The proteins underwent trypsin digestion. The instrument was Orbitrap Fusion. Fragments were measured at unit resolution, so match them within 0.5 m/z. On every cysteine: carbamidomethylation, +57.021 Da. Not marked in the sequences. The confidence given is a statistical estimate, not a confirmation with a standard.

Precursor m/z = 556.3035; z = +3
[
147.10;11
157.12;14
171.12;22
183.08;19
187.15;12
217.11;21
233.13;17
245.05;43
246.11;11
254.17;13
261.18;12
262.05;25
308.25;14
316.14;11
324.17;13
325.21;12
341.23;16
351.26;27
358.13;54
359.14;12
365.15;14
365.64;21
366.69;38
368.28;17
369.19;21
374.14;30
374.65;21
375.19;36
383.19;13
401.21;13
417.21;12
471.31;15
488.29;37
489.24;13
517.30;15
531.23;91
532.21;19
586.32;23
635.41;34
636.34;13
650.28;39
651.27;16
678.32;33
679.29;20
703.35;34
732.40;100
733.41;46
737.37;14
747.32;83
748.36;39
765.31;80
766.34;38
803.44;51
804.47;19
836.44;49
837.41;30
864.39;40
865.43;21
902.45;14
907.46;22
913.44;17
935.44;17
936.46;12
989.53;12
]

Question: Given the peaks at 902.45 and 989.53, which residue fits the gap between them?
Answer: The separation is 87.08, consistent with serine (S) at residue mass 87.03.

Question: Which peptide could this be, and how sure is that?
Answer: RPYNFSVAPFLLDK - 99%

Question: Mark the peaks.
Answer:
- 147.10: y1
- 254.17: b2
- 262.05: y2
- 366.69: y6(2+)
- 375.19: y3
- 383.19: b6(2+)
- 417.21: b3
- 488.29: y4
- 489.24: y4 isotope
- 531.23: b4
- 532.21: b4 isotope
- 635.41: y5
- 636.34: y5 isotope
- 678.32: b5
- 703.35: b12(2+)
- 732.40: y6
- 733.41: y6 isotope
- 737.37: a6
- 765.31: b6
- 766.34: b6 isotope
- 803.44: y7
- 804.47: y7 isotope
- 864.39: b7
- 865.43: b7 isotope
- 902.45: y8
- 935.44: b8
- 936.46: b8 isotope
- 989.53: y9